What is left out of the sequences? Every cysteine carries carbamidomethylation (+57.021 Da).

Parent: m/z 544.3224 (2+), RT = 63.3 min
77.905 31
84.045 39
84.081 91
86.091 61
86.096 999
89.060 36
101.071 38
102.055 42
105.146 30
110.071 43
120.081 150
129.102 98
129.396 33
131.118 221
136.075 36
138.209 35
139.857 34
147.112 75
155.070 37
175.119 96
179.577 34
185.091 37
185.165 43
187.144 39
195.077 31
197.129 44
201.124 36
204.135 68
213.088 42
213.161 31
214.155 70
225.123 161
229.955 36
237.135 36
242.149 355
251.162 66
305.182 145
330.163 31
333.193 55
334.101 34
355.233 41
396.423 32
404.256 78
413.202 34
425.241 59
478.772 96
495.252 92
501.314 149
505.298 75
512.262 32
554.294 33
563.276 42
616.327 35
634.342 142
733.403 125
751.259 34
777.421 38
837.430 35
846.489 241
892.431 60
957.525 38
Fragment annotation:
84.045	immonium E-H2O
84.081	immonium K-NH3
86.096	immonium L/I
101.071	immonium Q
102.055	immonium E
129.102	y1-H2O
147.112	y1
185.165	internal LV-CO
201.124	internal TV
204.135	y2
213.161	internal LV
214.155	a2
225.123	b2-NH3
242.149	b2
305.182	y3
355.233	b3
404.256	y4
478.772	y9-H2O²⁺
505.298	y5
616.327	y6-H2O
634.342	y6
733.403	y7
846.489	y8
957.525	y9-NH3
Candidates, best first:
1) IQLVETVTGK, almost certain, 99%
Mods: none; Share of listed intensity explained: 62%; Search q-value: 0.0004

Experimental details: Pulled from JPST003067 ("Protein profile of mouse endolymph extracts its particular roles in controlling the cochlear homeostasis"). Sample from Mus musculus. The study profiles the proteins of mouse cochlear endolymph and perilymph to infer their roles in cochlear homeostasis. Fluid from C57BL/6J mice was analysed by LC-MS/MS. Sample conditions: strain: C57BL/6J. The enzyme used for digestion was trypsin. The instrument used was Q Exactive.